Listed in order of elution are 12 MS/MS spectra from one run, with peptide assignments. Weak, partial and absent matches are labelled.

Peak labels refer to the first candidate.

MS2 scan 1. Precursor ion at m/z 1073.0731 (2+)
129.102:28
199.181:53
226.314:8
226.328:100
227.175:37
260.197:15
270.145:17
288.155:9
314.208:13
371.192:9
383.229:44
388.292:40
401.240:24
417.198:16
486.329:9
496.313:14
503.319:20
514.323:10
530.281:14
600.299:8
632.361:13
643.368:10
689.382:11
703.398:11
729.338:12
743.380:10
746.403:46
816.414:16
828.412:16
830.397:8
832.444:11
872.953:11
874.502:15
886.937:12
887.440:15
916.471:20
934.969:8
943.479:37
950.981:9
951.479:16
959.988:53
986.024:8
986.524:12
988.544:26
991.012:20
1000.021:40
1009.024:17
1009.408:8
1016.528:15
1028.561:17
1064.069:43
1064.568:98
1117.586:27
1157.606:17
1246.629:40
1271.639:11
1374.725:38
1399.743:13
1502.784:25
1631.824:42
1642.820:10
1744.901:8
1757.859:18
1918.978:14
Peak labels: 260.20 is y2 | 388.29 is y3 | 503.32 is y4 | 1374.73 is y12 | 1016.53 is y18 2+ | 1642.82 is b15 | 1757.86 is b16 | 943.48 is b17 2+ | 1000.02 is b18 2+ | 129.10 is y1-H2O | 934.97 is b17-NH3 2+ | 991.01 is b18-H2O 2+ | 1064.07 is parent-H2O 2+ | 1064.57 is parent-NH3 2+
Putative peptide: IEN[Deamidated]ALKTIESANQQTDKLK [possible]

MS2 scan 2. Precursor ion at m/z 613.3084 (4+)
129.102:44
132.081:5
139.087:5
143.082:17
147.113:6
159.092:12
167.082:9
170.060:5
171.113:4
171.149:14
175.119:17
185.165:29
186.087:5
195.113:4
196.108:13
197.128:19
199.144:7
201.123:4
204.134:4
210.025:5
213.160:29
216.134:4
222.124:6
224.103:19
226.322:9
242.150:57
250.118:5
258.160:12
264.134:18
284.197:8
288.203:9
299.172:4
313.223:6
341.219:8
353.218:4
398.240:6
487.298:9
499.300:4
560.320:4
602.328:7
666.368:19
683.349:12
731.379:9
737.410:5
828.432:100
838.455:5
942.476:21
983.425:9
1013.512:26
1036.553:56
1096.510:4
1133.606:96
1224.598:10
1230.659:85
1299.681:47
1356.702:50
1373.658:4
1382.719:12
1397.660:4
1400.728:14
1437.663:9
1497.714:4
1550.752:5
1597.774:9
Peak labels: 175.12 is y1 | 666.37 is y5 | 737.41 is y6 | 838.46 is y7 | 1036.55 is y9 | 1133.61 is y10 | 1230.66 is y11 | 1299.68 is y12-H2O | 1400.73 is y13-H2O | 242.15 is int(AAV) | 341.22 is int(AAVV)
Putative peptide: M[Oxidation]N[Deamidated]GDTRAAVVTSPPPTTAPHKER [probable]
PTMs: oxidation on M1 and deamidation on N2; Formula: C102H168N32O36S; Precursor mass error: +1.0 ppm; Share of listed intensity explained: 38%; Species: Rattus norvegicus

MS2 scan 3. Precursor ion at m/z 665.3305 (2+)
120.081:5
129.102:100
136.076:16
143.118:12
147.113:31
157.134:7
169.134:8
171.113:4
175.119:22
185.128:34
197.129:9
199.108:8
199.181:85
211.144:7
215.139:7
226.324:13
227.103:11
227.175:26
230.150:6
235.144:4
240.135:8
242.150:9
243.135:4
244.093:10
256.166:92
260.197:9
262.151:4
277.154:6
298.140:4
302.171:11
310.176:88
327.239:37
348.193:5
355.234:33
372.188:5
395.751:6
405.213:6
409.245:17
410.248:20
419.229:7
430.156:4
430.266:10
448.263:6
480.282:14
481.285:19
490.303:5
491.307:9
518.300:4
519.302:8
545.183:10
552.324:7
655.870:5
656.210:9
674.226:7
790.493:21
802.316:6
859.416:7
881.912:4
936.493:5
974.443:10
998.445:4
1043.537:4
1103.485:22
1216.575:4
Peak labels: 302.17 is y3 | 430.27 is y4 | 859.42 is y8 | 974.44 is y9 | 1103.49 is y10 | 1216.58 is y11 | 227.18 is b2 | 199.18 is a2
Putative peptide: IIEN[Deamidated]GENEKPVS [probable]
PTMs: deamidation on N4; Formula: C56H92N14O23; Precursor mass error: +0.4 ppm; Share of listed intensity explained: 17%; Species: Rattus norvegicus

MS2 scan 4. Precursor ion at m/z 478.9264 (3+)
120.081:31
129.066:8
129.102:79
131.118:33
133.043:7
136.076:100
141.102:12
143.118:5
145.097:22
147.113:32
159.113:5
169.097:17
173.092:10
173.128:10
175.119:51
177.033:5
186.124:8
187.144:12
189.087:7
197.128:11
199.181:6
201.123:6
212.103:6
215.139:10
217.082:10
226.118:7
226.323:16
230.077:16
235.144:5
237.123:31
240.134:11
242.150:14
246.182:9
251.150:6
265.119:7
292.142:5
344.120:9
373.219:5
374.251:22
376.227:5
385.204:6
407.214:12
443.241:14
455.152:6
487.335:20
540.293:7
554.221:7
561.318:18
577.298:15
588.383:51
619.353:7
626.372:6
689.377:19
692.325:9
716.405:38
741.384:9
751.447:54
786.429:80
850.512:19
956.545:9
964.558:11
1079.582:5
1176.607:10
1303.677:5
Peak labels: 175.12 is y1 | 374.25 is y3 | 487.34 is y4 | 588.38 is y5 | 751.45 is y6 | 376.23 is y6 2+ | 850.51 is y7 | 964.56 is y8 | 1079.58 is y9 | 540.29 is y9 2+ | 242.15 is b2 | 1176.61 is y10-NH3 | 1303.68 is y11-H2O | 344.12 is int(NN[Deamidated]N) | 136.08 is imm. Y
Putative peptide: LQNN[Deamidated]NVYTIAKR [probable]; LQNNN[Deamidated]VYTIAKR [unlikely]
The site of the modification is ambiguous.
PTMs: deamidation on N4; Formula: C62H103N19O20; Precursor mass error: -3.7 ppm; Share of listed intensity explained: 35%; Species: Rattus norvegicus

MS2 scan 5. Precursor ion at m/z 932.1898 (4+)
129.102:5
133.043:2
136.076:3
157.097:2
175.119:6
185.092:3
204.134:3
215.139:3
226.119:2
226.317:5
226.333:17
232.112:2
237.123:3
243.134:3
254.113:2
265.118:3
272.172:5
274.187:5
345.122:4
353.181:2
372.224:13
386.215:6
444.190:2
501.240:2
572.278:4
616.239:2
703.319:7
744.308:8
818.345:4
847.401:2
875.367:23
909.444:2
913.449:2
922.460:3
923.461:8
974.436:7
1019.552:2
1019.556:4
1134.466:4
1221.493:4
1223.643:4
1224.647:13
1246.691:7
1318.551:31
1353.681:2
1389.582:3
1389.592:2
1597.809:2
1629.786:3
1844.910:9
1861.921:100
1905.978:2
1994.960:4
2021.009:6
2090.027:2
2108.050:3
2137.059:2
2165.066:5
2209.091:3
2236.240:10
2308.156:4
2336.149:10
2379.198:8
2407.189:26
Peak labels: 175.12 is y1 | 272.17 is y2 | 386.22 is y3 | 501.24 is y4 | 572.28 is y5 | 703.32 is y6 | 818.35 is y7 | 875.37 is y8 | 974.44 is y9 | 1134.47 is y10 | 1221.49 is y11 | 1318.55 is y12 | 1389.59 is y13 | 243.13 is b2 | 1019.55 is b9 | 1905.98 is b16 | 2021.01 is b17 | 2108.05 is b18 | 2336.15 is b20 | 2407.19 is b21 | 2090.03 is b18-H2O | 215.14 is a2 | 2308.16 is a20 | 2379.20 is a21 | 345.12 is int(PSC[Carbamidomethyl]) | 444.19 is int(PSC[Carbamidomethyl]V) | 616.24 is int(PSC[Carbamidomethyl]VGD) | 133.04 is imm. C(cam) | 136.08 is imm. Y
Putative peptide: LEPRPPVTEVPYRNQEDSEVAPSC[Carbamidomethyl]VGDMADNPR picked at isotope +1 [confident]
PTMs: carbamidomethylation on C24; Formula: C156H246N46O56S2; Share of listed intensity explained: 41%

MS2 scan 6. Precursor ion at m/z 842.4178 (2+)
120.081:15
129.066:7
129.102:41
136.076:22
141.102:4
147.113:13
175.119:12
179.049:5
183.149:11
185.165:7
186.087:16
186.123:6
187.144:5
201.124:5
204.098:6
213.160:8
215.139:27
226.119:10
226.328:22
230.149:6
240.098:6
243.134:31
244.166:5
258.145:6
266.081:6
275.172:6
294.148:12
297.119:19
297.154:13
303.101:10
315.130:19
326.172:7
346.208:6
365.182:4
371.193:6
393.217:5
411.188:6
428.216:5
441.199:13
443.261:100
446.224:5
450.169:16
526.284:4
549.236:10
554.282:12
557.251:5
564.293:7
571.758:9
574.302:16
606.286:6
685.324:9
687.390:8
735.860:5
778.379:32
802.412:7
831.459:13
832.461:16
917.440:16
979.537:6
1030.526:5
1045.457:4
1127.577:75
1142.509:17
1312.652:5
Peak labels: 147.11 is y1 | 275.17 is y2 | 346.21 is y3 | 443.26 is y4 | 574.30 is y5 | 687.39 is y6 | 802.41 is y7 | 917.44 is y8 | 1030.53 is y9 | 1127.58 is y10 | 564.29 is y10 2+ | 243.13 is b2 | 371.19 is b3 | 428.22 is b4 | 129.10 is y1-H2O | 258.15 is y2-NH3 | 411.19 is b4-NH3 | 215.14 is a2 | 186.09 is int(QG) | 297.12 is int(EQG-H2O) | 297.15 is int(PAQ) | 315.13 is int(EQG) | 326.17 is int(PID) | 441.20 is int(PIDD) | 554.28 is int(PIDDL) | 685.32 is int(PIDDLM)
Putative peptide: LEQGQ[Deamidated]PIDDLMPAQK [possible]; LEQGQPIDDLMPAQK picked at isotope +1 [unlikely]; LEQ[Deamidated]GQPIDDLMPAQK [unlikely]
Species: Rattus norvegicus

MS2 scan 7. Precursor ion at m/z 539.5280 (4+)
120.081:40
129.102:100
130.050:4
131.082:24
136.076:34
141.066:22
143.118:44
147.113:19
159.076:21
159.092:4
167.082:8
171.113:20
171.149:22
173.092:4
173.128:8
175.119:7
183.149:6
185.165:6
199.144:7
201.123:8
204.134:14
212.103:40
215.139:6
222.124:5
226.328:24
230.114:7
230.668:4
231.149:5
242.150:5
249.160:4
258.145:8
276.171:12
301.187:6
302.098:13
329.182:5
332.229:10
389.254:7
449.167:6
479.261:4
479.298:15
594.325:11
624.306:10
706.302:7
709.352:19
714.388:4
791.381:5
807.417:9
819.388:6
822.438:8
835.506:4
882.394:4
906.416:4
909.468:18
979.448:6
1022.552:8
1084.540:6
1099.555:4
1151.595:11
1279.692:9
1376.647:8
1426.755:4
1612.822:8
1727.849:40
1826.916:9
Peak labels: 147.11 is y1 | 204.13 is y2 | 332.23 is y3 | 479.30 is y4 | 594.33 is y5 | 709.35 is y6 | 822.44 is y7 | 909.47 is y8 | 1022.55 is y9 | 1151.60 is y10 | 1279.69 is y11 | 1426.76 is y12 | 1612.82 is y14 | 1727.85 is y15 | 1826.92 is y16 | 159.08 is b2 | 230.11 is b3 | 329.18 is b4 | 129.10 is y1-H2O | 141.07 is b2-H2O | 212.10 is b3-H2O | 131.08 is a2 | 301.19 is a4 | 143.12 is int(AV-CO) | 171.11 is int(AV) | 171.15 is int(VV-CO) | 173.09 is int(TA) | 173.13 is int(LS-CO) | 199.14 is int(VV) | 201.12 is int(LS) | 258.15 is int(KE) | 276.17 is int(FK) | 302.10 is int(N[Deamidated]GE) | 449.17 is int(N[Deamidated]GEF) | 120.08 is imm. F
Putative peptide: GTAVVN[Deamidated]GEFKELSLDDFKGK [probable]
PTMs: deamidation on N6; Formula: C96H151N23O33; Precursor mass error: -0.7 ppm; Share of listed intensity explained: 75%; Species: Rattus norvegicus

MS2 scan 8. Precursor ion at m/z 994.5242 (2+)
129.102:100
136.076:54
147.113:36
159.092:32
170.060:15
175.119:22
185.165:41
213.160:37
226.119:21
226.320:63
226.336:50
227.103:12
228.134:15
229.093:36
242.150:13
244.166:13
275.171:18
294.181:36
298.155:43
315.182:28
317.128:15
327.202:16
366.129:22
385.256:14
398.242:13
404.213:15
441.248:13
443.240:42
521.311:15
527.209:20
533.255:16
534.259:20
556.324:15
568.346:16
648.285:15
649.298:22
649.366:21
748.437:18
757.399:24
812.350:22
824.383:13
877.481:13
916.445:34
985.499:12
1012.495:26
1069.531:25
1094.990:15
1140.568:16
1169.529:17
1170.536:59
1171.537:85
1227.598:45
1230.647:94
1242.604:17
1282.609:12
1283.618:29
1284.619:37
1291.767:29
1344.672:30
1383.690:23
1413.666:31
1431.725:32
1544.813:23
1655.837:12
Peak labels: 147.11 is y1 | 294.18 is y2 | 521.31 is y4 | 649.37 is y5 | 748.44 is y6 | 877.48 is y7 | 1230.65 is y10 | 1431.73 is y12 | 1544.81 is y13 | 315.18 is b2 | 443.24 is b3 | 556.32 is b4 | 757.40 is b6 | 129.10 is y1-H2O | 1655.84 is y14-NH3 | 298.16 is b2-NH3 | 159.09 is imm. W
Putative peptide: WKQLSNPQQEVQNIFK picked at isotope +1 [confident]
PTMs: none; Formula: C90H139N25O26; Share of listed intensity explained: 33%; Species: Rattus norvegicus

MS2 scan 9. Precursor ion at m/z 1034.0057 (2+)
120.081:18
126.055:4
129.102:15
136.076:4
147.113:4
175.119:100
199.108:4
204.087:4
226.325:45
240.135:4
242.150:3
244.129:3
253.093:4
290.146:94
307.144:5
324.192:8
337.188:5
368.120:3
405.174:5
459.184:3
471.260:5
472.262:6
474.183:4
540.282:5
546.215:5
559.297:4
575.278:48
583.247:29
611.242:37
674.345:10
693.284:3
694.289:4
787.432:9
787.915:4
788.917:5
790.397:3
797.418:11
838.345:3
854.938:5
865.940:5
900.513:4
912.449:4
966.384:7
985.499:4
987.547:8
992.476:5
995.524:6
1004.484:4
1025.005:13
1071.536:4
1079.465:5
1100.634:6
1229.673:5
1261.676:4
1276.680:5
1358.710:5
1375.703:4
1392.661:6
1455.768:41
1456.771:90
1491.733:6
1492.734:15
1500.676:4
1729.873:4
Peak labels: 175.12 is y1 | 290.15 is y2 | 575.28 is y5 | 674.35 is y6 | 787.43 is y7 | 900.51 is y8 | 987.55 is y9 | 1100.63 is y10 | 1229.67 is y11 | 1358.71 is y12 | 1455.77 is y13 | 244.13 is b3 | 474.18 is b5 | 611.24 is b6 | 966.38 is b9 | 1079.47 is b10 | 1392.66 is b13 | 1491.73 is b14 | 787.92 is y14-H2O 2+ | 583.25 is a6 | 199.11 is int(PT) | 253.09 is int(DH) | 368.12 is int(DDH) | 1456.77 is y13 M+1 | 1492.73 is b14 M+1
Putative peptide: SGVDDHPEELSLLVPTSDR picked at isotope +1 [confident]
PTMs: none; Formula: C87H140N24O34; Share of listed intensity explained: 68%

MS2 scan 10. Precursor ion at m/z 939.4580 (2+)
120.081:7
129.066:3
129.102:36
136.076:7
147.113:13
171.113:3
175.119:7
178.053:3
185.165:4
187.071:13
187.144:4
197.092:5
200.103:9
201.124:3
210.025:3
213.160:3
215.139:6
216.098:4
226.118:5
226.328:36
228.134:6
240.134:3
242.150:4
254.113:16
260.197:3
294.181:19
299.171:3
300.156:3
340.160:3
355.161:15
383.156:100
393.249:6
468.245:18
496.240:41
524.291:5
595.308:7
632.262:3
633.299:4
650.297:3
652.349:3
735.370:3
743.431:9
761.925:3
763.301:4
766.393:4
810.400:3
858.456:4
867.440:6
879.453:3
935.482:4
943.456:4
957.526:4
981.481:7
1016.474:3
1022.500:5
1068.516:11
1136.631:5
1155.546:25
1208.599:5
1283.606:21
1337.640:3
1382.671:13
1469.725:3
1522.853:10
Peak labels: 147.11 is y1 | 294.18 is y2 | 393.25 is y3 | 524.29 is y4 | 652.35 is y5 | 766.39 is y6 | 867.44 is y7 | 981.48 is y8 | 1068.52 is y9 | 1155.55 is y10 | 1283.61 is y11 | 1382.67 is y12 | 197.09 is b2 | 254.11 is b3 | 383.16 is b4 | 496.24 is b5 | 595.31 is b6 | 810.40 is b8 | 129.10 is y1-H2O | 633.30 is y11-H2O 2+ | 226.12 is a3 | 355.16 is a4 | 468.25 is a5 | 185.17 is int(IV-CO) | 187.07 is int(GE) | 213.16 is int(IV) | 216.10 is int(QS) | 228.13 is int(VQ) | 300.16 is int(GEI) | 120.08 is imm. F
Putative peptide: VN[Ammonia-loss]GEIVQSSNTNQMVFK [likely]

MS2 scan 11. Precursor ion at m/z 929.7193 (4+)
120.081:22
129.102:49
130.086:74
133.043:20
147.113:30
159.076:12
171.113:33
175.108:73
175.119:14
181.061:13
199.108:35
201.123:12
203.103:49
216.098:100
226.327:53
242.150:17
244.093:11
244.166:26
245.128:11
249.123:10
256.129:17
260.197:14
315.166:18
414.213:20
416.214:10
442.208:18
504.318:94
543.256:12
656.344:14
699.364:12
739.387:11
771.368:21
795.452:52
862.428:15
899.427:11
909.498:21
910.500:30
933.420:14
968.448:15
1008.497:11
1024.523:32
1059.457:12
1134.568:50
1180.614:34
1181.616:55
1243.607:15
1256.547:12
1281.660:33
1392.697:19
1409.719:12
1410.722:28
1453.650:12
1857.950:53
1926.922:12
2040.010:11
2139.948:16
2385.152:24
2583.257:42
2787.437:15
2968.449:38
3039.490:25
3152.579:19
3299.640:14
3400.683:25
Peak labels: 175.12 is y1 | 933.42 is y7 | 1256.55 is y10 | 2968.45 is y25 | 3039.49 is y26 | 3152.58 is y27 | 3299.64 is y28 | 3400.68 is y29 | 216.10 is b2 | 315.17 is b3 | 416.21 is b4 | 120.08 is imm. F | 133.04 is imm. C(cam)
Putative peptide: SQVTFLAPVTRPDKVIC[Carbamidomethyl]VGLNYADHC[Carbamidomethyl]QEQNVR picked at isotope +1 [probable]
PTMs: carbamidomethylation on C17 and carbamidomethylation on C26; Formula: C160H256N48O50S2; Share of listed intensity explained: 19%; Species: Rattus norvegicus

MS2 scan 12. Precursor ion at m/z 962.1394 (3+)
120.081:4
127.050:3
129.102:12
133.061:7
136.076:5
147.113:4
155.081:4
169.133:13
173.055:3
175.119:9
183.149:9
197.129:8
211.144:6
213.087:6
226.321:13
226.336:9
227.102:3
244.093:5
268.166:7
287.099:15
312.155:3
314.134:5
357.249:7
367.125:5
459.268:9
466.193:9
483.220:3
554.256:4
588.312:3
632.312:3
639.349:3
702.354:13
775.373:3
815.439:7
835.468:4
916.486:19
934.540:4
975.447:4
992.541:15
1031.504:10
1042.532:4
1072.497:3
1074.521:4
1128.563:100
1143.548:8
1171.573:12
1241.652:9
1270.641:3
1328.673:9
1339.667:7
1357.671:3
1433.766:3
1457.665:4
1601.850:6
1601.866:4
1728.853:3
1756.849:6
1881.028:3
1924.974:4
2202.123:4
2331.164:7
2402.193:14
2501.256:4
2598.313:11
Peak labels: 175.12 is y1 | 459.27 is y4 | 588.31 is y5 | 702.35 is y6 | 815.44 is y7 | 916.49 is y8 | 1031.50 is y9 | 1128.56 is y10 | 1241.65 is y11 | 1328.67 is y12 | 2202.12 is y19 | 2331.16 is y20 | 2402.19 is y21 | 2501.26 is y22 | 2598.31 is y23 | 173.06 is b2 | 287.10 is b3 | 483.22 is b5 | 554.26 is b6 | 1457.67 is b13 | 1756.85 is b16 | 367.13 is b4-NH3 | 466.19 is b5-NH3 | 1728.85 is a16 | 169.13 is int(PV-CO) | 183.15 is int(LP-CO) | 197.13 is int(PV) | 211.14 is int(LP) | 213.09 is int(PD) | 244.09 is int(EN) | 268.17 is int(PVA) | 314.13 is int(PDT) | 120.08 is imm. F
Putative peptide: N[Deamidated]GNPVAENFRVEEVSLPDTINEGQVR [probable]
PTMs: deamidation on N1; Formula: C122H194N36O45; Precursor mass error: -1.2 ppm; Share of listed intensity explained: 67%

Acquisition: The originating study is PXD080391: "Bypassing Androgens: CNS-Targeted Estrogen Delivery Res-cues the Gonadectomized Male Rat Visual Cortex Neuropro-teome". The sample was sourced from Rattus norvegicus. Sample details: strain: Brown Norway; material: visual cortex; treatment: orchiectomy. Digestion enzyme: trypsin. MS instrument: Orbitrap Exploris 480.